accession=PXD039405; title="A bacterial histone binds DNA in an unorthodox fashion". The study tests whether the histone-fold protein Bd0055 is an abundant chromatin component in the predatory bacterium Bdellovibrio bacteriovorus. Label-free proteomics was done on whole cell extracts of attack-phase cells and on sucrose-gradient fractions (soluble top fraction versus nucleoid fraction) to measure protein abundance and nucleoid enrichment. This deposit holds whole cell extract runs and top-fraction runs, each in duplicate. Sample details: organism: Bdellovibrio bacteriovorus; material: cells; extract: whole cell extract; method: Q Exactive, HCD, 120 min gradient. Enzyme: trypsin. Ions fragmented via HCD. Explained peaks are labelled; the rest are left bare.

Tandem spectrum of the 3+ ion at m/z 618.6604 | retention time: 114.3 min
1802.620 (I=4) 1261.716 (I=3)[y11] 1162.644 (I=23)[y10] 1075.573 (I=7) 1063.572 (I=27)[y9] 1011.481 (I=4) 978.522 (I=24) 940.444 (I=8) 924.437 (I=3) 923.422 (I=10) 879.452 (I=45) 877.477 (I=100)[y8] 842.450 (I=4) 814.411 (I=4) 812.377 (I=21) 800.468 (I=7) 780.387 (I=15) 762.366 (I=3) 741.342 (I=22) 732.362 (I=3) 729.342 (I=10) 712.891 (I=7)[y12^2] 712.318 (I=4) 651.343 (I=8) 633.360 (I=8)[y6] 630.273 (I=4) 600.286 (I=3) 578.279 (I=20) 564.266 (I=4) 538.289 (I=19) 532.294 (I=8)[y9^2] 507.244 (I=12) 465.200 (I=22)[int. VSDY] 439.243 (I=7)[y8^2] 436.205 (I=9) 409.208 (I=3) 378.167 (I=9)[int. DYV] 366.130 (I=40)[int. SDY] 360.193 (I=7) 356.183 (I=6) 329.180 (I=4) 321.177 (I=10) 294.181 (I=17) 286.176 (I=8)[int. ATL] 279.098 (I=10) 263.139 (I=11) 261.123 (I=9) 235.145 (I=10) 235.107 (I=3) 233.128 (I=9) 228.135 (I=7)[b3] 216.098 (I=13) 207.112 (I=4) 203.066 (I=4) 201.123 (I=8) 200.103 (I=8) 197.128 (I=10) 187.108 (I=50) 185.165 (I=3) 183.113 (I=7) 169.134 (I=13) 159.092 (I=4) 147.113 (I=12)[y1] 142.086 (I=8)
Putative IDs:
#1 AGVSDYVVK(cm)PFNSATLK [0.75]
Precursor neutral mass: 1852.959 Da